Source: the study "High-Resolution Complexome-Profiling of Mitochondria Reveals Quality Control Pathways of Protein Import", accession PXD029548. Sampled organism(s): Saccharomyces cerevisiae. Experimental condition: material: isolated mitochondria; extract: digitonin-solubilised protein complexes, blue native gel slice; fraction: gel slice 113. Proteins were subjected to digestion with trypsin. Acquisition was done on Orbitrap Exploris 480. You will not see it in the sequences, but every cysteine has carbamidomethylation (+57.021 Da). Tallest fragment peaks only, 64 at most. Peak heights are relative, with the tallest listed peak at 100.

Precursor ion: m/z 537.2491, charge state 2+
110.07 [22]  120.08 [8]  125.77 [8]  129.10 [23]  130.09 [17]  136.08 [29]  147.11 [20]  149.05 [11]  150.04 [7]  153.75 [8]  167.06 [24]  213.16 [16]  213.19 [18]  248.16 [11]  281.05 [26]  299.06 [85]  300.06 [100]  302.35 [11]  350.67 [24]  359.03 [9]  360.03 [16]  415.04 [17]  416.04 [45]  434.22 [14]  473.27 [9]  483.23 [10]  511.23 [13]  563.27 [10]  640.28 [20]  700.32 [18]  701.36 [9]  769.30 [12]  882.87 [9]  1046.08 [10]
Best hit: (-17.03)-QVYHEEGTK
Confidence: 99%
Lower-ranked matches: none found
Mods: cyclisation to pyroglutamate on the N-terminus
Calculated mass: 1072.4825 Da
Mass error: +1.0 ppm
Share of listed intensity explained: 34%
Bonds covered: 6 of 8
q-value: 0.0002
From protein: Uncharacterized mitochondrial carrier YPR011C (YPR011C, Q12251)
Location: 69-77
Order taken from the database: Q1-Y3
Fragment matches: 147.11 y1; 248.16 y2; 434.22 y4; 563.27 y5; 700.32 y6; 350.67 y6++; 511.23 b4; 640.28 b5; 769.30 b6; 129.10 y1-H2O; 130.09 y1-NH3; 110.07 imm(H); 136.08 imm(Y)